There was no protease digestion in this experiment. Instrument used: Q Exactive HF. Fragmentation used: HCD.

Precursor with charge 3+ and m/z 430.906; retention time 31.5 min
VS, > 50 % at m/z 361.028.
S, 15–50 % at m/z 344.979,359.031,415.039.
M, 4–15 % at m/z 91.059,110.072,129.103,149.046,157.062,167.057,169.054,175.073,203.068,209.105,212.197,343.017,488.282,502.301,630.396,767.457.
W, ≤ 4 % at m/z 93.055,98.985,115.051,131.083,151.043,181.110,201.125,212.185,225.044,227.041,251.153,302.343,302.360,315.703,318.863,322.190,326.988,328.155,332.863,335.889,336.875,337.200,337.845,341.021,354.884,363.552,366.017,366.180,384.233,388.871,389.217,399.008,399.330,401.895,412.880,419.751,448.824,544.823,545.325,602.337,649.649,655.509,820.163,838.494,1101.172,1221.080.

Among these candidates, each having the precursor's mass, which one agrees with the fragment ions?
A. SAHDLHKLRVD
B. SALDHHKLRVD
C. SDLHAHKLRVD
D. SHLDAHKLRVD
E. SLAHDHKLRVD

Candidate C. The b and y ion matches total 7 for A, 7 for B, 12 for C, 9 for D and 8 for E.

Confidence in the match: 0.99
Fragment assignments:
m/z 110.072: immonium H
m/z 175.073: a2
m/z 203.068: b2
m/z 315.703: y5(2+)
m/z 363.552: y9(3+)
m/z 384.233: y6(2+)
m/z 389.217: y3
m/z 401.895: y10(3+)
m/z 419.751: y7(2+)
m/z 488.282: y8(2+)
m/z 502.301: y4
m/z 544.823: y9(2+)
m/z 545.325: y9(2+) 13C
m/z 602.337: y10(2+)
m/z 630.396: y5
m/z 767.457: y6
m/z 838.494: y7